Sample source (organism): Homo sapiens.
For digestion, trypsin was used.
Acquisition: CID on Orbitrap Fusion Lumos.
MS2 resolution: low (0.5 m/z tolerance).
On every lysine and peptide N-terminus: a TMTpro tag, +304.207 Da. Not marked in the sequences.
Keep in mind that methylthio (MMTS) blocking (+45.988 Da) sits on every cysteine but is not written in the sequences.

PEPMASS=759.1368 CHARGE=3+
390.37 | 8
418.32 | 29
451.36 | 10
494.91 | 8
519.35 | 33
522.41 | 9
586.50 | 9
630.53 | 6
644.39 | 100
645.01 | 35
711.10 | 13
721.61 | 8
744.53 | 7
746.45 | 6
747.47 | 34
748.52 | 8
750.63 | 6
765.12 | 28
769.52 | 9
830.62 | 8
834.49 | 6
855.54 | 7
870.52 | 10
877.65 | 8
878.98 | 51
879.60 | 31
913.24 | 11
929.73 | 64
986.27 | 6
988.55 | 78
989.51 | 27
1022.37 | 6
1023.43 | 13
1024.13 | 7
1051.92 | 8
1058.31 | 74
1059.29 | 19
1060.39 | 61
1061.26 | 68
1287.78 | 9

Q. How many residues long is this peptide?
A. It has 14 residues.

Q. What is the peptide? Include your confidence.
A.
1) ITPPAAKPGSPQAK 0.99

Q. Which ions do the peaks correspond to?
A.
390.37 → a1
418.32 → b1
451.36 → y1
494.91 → y7++
519.35 → b2
522.41 → y2
586.50 → y12+++
644.39 → b7++
711.10 → y8++
721.61 → b9++
746.45 → y9++
747.47 → y4
748.52 → y4 M+1
765.12 → b10++
830.62 → y11++
834.49 → y5
855.54 → b6
870.52 → y12-NH3++ or y12-H2O++
877.65 → b12++
878.98 → y12++
913.24 → b13++
929.73 → y13++
988.55 → y7
989.51 → y7 M+1
1287.78 → b7

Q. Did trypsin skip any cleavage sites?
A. No missed sites.

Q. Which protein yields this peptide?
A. Nuclear pore complex protein Nup214 (NUP214, P35658), residues 669 to 682.

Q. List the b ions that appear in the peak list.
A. b1, b2, b6, b7, b9, b10, b12 and b13.